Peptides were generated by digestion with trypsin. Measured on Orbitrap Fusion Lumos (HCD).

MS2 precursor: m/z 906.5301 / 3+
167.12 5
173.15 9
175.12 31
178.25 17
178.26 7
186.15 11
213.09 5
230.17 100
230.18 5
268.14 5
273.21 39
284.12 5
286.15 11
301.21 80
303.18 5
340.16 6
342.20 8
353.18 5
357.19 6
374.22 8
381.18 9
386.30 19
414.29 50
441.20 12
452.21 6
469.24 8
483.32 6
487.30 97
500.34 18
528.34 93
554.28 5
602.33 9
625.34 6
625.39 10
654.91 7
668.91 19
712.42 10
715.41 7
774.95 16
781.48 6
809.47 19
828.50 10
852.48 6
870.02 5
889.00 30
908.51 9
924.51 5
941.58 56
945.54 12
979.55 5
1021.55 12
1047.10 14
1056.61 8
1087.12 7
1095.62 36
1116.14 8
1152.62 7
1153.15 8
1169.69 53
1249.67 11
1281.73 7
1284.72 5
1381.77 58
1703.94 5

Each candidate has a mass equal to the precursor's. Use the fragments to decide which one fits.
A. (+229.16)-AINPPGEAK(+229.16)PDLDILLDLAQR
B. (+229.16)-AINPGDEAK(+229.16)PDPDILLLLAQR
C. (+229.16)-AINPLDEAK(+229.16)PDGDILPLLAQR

Answer: A
For the b and y ions, the match counts are 26 for A, 12 for B and 12 for C.

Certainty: very strong
Interpreted peaks: 175.12 -> y1 | 213.09 -> internal-PD | 230.17 -> tag ion | 273.21 -> a1 | 284.12 -> internal-PGE | 286.15 -> y2-NH3 | 301.21 -> b1 | 303.18 -> y2 | 342.20 -> internal-LDI | 357.19 -> y3-NH3 | 374.22 -> y3 | 381.18 -> internal-PPGE | 386.30 -> a2 | 414.29 -> b2 | 441.20 -> internal-PDLD | 452.21 -> internal-PPGEA | 487.30 -> y4 | 500.34 -> a3 | 528.34 -> b3 | 554.28 -> internal-PDLDI | 602.33 -> y5 | 625.39 -> b4 | 668.91 -> b9 2+ | 712.42 -> internal-PGEAK(+229.16) | 715.41 -> y6 | 774.95 -> b11 2+ | 809.47 -> internal-PPGEAK(+229.16) | 828.50 -> y7 | 870.02 -> y13 2+ | 889.00 -> b13 2+ | 908.51 -> b7 | 941.58 -> y8 | 945.54 -> b14 2+ | 979.55 -> b8 | 1047.10 -> y17 2+ | 1056.61 -> y9 | 1087.12 -> y18-NH3 2+ | 1095.62 -> y18 2+ | 1116.14 -> b17 2+ | 1169.69 -> y10 | 1284.72 -> y11 | 1381.77 -> y12